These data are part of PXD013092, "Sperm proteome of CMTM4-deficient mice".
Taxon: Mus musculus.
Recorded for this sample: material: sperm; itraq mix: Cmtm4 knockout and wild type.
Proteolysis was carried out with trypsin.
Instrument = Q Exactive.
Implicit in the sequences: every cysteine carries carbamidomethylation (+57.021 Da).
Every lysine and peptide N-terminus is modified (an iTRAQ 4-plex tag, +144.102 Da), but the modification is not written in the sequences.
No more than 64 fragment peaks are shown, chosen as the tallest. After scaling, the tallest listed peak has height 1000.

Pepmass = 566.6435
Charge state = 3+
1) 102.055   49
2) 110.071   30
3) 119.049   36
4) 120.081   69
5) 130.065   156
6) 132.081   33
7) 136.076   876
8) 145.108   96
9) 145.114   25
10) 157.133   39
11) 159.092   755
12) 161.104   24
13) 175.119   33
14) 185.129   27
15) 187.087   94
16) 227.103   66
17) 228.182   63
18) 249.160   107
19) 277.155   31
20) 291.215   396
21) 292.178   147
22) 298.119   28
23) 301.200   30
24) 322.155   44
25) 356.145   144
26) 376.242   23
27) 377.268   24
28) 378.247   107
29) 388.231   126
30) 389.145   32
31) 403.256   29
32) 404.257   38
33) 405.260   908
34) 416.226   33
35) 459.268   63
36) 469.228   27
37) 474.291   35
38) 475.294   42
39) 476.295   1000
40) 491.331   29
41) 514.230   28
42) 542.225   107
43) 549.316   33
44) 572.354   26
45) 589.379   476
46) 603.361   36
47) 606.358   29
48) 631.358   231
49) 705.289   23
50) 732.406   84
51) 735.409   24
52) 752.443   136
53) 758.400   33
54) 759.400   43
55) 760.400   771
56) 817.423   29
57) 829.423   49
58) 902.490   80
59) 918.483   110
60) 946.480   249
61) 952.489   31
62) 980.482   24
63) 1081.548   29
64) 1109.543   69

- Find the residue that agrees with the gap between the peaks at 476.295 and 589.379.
  A residue mass of 113.084, that of leucine or isoleucine (L/I), matches the observed gap of 113.084.

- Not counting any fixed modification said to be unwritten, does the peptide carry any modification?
  No.

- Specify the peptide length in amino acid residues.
  Length: 11 residues.

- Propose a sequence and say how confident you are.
  FLPEEWYIANK
Probability: 99%

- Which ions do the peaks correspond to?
  102.055	immonium E
120.081	immonium F
136.076	immonium Y
145.108	intact tag
157.133	IA-CO internal
159.092	immonium W
185.129	IA internal
227.103	PE internal
249.160	YI-CO internal
277.155	YI internal
291.215	y1
292.178	b1
356.145	PEE internal
377.268	a2
388.231	y2-NH3
405.260	b2
459.268	y3-NH3
469.228	LPEE internal
476.295	y3
542.225	PEEW internal
572.354	y4-NH3
589.379	y4
603.361	a4
631.358	b4
705.289	PEEWY internal
732.406	a5
735.409	y5-NH3
752.443	y5
760.400	b5
918.483	a6
946.480	b6
1081.548	a7
1109.543	b7

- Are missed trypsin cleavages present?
  None were missed.